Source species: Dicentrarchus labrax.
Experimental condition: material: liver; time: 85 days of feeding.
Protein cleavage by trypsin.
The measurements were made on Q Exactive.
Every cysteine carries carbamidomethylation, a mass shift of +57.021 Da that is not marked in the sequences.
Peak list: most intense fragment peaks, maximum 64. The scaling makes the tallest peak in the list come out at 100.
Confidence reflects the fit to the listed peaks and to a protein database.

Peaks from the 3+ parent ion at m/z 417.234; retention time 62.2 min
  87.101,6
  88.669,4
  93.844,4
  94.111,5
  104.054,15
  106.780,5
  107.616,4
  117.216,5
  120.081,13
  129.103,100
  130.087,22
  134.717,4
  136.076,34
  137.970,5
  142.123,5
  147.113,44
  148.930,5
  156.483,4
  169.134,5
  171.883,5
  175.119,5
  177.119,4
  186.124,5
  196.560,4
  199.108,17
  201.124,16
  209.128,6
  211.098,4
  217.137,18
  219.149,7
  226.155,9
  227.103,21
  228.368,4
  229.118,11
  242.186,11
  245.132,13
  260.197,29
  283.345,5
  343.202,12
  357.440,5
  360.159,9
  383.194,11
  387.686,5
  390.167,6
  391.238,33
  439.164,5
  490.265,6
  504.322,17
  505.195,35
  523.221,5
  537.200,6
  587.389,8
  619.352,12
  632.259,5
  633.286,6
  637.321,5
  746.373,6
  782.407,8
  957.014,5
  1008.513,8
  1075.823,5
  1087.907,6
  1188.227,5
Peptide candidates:
  LKPEYDIMLK [99%]
Elemental formula: C58H96N12O16S | Calculated mass: 1248.6788 Da | Intensity explained: 57% | Cleavages seen: 7 of 9 | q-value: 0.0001 | Observed mass: 1248.680 Da
Ion assignments:
  87.101,6 <n/a>
  88.669,4 <n/a>
  93.844,4 <n/a>
  94.111,5 <n/a>
  104.054,15 <immonium M>
  106.780,5 <n/a>
  107.616,4 <n/a>
  117.216,5 <n/a>
  120.081,13 <n/a>
  129.103,100 <y1-18>
  130.087,22 <y1-17>
  134.717,4 <n/a>
  136.076,34 <immonium Y>
  137.970,5 <n/a>
  142.123,5 <n/a>
  147.113,44 <y1>
  148.930,5 <n/a>
  156.483,4 <n/a>
  169.134,5 <n/a>
  171.883,5 <n/a>
  175.119,5 <n/a>
  177.119,4 <n/a>
  186.124,5 <n/a>
  196.560,4 <n/a>
  199.108,17 <n/a>
  201.124,16 <n/a>
  209.128,6 <n/a>
  211.098,4 <n/a>
  217.137,18 <n/a>
  219.149,7 <n/a>
  226.155,9 <n/a>
  227.103,21 <n/a>
  228.368,4 <n/a>
  229.118,11 <n/a>
  242.186,11 <b2>
  245.132,13 <n/a>
  260.197,29 <y2>
  283.345,5 <n/a>
  343.202,12 <n/a>
  357.440,5 <n/a>
  360.159,9 <int DIM>
  383.194,11 <y6-17^2+>
  387.686,5 <n/a>
  390.167,6 <int PEY>
  391.238,33 <y3>
  439.164,5 <n/a>
  490.265,6 <n/a>
  504.322,17 <y4>
  505.195,35 <int PEYD>
  523.221,5 <int YDIM>
  537.200,6 <n/a>
  587.389,8 <n/a>
  619.352,12 <y5>
  632.259,5 <n/a>
  633.286,6 <n/a>
  637.321,5 <n/a>
  746.373,6 <b6>
  782.407,8 <y6>
  957.014,5 <n/a>
  1008.513,8 <y8>
  1075.823,5 <n/a>
  1087.907,6 <n/a>
  1188.227,5 <n/a>